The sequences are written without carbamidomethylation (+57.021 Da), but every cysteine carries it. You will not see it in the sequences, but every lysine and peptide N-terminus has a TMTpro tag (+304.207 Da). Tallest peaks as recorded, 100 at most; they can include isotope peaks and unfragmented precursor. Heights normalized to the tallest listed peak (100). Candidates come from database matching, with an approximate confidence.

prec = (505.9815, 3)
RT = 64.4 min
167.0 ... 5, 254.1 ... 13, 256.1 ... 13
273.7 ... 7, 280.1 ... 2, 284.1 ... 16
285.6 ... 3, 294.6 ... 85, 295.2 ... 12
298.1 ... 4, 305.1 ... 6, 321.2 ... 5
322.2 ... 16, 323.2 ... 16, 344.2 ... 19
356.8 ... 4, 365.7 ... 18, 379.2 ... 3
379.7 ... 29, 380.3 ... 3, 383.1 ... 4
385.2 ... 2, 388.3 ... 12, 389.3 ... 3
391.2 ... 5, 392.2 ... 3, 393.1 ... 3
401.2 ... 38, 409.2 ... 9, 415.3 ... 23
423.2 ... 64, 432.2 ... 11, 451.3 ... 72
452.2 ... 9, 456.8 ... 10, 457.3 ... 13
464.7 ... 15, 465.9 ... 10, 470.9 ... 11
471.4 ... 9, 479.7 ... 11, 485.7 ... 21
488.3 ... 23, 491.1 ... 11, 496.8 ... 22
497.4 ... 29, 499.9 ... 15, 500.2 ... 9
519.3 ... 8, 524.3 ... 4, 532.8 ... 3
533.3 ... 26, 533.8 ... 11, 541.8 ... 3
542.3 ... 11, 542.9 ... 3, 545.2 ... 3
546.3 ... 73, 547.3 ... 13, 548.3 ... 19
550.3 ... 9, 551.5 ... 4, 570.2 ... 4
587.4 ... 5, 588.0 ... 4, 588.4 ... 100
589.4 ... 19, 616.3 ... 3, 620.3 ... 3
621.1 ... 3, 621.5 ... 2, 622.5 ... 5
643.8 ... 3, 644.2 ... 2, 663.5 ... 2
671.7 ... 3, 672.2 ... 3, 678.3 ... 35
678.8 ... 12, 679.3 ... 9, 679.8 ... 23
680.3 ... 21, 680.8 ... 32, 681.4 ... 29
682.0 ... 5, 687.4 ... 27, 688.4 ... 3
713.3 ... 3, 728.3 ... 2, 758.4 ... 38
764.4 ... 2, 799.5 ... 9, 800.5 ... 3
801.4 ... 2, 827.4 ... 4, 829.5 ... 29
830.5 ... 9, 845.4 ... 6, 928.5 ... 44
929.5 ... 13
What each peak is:
* 294.6 = y2^2
* 415.3 = b4^2
* 451.3 = y1
* 452.2 = y1 iso1
* 464.7 = b5^2
* 485.7 = y5^2
* 500.2 = prec-H2O^3
* 533.3 = b6^2
* 546.3 = b2
* 547.3 = b2 iso1
* 550.3 = y6^2
* 588.4 = y2
* 589.4 = y2 iso1
* 687.4 = y3
* 688.4 = y3 iso1
* 829.5 = b4
* 830.5 = b4 iso1
* 928.5 = b5
* 929.5 = b5 iso1
Assignment: LQPWVHK, 0.99
Theoretical neutral mass: 1514.9219 Da; Precursor error: +0.5 ppm; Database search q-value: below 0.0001; Precursor neutral mass: 1514.923 Da; Residues whose order the peaks leave open: P3-W4

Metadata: In terms of species, the sample is from Streptomyces formicae. The study examines how the formicamycin biosynthetic gene cluster in Streptomyces formicae is regulated by its pathway-specific regulators, including the redox-sensitive MarR-family repressor ForJ. Whole-cell proteomics compared wild type with a forJ deletion mutant grown on solid medium, using TMT16plex multiplexing with high-pH reversed-phase fractionation. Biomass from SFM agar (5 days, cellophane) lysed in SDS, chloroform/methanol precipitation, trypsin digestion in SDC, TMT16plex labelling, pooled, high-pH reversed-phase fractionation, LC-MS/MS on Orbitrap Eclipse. Sample details: material: whole-cell biomass; medium: SFM agar; time: 5 days growth. Cleaved with trypsin. Setup: Orbitrap Eclipse, CID. Fragment tolerance: 0.5 m/z.